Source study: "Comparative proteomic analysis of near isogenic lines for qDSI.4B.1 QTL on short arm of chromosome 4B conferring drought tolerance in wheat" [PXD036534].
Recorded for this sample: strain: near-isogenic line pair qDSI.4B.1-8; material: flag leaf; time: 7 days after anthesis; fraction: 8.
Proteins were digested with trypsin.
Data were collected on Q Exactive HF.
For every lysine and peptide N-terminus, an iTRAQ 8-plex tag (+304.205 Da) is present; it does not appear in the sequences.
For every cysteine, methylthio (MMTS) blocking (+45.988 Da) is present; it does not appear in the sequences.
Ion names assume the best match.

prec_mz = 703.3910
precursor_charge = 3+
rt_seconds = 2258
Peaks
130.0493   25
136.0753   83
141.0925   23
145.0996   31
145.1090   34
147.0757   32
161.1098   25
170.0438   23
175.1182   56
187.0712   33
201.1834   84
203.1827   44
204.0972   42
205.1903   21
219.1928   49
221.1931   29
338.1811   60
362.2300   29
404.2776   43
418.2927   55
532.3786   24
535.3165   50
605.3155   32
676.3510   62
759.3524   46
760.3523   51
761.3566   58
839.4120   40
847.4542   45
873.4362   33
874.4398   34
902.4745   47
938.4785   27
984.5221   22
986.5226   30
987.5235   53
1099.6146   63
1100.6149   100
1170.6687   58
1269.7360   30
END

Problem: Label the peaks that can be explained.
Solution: 136.0753 is immonium Y, 676.3510 is b4, 338.1811 is y2, 1170.6687 is y7, 175.1182 is y1, 839.4120 is b5, 605.3155 is b3, 1269.7360 is y8, 362.2300 is b1, 938.4785 is b6

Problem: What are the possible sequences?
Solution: GNEAYVASIKEYR
How sure: 99%

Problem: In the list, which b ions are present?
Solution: b1, b3, b4, b5 and b6.